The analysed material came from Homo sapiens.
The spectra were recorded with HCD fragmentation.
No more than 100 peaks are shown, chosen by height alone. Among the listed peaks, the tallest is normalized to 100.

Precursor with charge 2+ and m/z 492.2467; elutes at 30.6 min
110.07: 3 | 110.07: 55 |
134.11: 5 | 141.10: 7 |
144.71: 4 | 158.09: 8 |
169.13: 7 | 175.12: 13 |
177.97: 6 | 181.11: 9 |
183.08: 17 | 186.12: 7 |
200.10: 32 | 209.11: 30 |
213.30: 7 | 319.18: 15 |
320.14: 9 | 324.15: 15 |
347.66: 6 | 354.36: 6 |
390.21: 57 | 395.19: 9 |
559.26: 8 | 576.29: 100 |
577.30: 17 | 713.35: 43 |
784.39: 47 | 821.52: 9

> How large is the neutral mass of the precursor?
By the relation M = (m/z − 1.00728) × 2, M is 982.479 Da.

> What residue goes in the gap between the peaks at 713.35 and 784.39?
Delta = 71.04; match: alanine (A) (residue mass 71.04).

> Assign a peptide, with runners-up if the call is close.
1) AQAHWASGR (0.99)

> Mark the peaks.
110.07: immonium H
158.09: y1-NH3
175.12: y1
181.11: int. AH-CO
183.08: b2-NH3
200.10: b2
209.11: int. AH
319.18: y3
324.15: int. HW
390.21: y4
395.19: int. AHW
559.26: y5-NH3
576.29: y5
577.30: y5 13C
713.35: y6
784.39: y7

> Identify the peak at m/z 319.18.
m/z 319.18 corresponds to y3, i.e. the last 3 residues (SGR), charge 1+.

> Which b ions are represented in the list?
b2.